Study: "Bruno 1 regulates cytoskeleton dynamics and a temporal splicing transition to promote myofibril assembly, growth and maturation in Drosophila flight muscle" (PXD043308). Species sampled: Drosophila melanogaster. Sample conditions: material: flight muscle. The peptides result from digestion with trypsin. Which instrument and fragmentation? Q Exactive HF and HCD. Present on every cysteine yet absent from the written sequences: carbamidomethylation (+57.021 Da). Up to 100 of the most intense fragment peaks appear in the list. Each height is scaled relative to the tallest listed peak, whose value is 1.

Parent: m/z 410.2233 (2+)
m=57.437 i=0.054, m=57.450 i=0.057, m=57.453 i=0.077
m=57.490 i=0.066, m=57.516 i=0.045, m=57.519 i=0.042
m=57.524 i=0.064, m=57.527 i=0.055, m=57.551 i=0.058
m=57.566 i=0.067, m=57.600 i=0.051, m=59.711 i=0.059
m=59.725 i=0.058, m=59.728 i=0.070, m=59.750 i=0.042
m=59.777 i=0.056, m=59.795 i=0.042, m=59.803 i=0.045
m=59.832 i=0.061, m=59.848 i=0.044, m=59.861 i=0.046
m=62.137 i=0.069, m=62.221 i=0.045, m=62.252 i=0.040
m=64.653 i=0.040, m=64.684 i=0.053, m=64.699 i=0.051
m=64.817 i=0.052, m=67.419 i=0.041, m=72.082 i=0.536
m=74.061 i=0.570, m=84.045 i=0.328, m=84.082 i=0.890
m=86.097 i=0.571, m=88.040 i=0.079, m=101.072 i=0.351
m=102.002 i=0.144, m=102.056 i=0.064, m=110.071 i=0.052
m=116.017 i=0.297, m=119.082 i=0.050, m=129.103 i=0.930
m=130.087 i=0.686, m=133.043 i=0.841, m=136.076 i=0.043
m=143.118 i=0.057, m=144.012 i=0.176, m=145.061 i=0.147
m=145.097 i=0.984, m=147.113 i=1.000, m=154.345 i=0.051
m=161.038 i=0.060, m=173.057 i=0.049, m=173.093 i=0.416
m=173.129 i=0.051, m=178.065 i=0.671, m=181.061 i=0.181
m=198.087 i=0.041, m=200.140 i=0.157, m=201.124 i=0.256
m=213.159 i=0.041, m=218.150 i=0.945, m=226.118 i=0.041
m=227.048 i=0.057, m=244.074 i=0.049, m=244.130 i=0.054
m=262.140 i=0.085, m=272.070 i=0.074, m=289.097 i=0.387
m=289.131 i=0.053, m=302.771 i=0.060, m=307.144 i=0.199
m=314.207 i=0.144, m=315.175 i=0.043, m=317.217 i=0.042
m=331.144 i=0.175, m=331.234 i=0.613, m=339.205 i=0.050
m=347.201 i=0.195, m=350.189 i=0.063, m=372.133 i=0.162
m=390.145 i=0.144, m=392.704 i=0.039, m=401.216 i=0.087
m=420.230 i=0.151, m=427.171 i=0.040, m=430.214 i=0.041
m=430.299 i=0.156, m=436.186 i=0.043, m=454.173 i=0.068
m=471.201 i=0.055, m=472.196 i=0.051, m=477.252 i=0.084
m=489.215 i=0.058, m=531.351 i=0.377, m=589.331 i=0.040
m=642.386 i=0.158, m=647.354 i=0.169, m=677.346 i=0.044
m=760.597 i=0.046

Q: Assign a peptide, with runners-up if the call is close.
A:
  CQTVLAK - 0.99

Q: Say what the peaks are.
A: y1 +K (147.113), y2 +A (218.150), y3 +L (331.234), y4 +V (430.299), y5 +T (531.351), b2 +CQ (289.097), b3 +T (390.145), b4 +V (489.215), y1-H2O (129.103), y1-NH3 (130.087), y2-H2O (200.140), y2-NH3 (201.124), y3-NH3 (314.207), y6-NH3 (642.386), b2-NH3 (272.070), b3-H2O (372.133), b4-H2O (471.201), a1 (133.043), prec-H2O++ (401.216), int. VL (213.159), imm V (72.082), imm T (74.061), imm Q-NH3 (84.045), imm K-NH3 (84.082), imm L/I (86.097), imm Q (101.072)

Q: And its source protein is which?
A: Glycogen debranching enzyme (CG9485-RB, C7LAB1), residues 250 to 256; it is shared, with other genes numbering 3.

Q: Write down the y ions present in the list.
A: y1, y2, y3, y4 and y5.

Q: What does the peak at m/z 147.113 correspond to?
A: The ion y1 gives the peak at m/z 147.113; it corresponds to the last residue (K), charge 1+.

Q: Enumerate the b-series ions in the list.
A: b2, b3 and b4.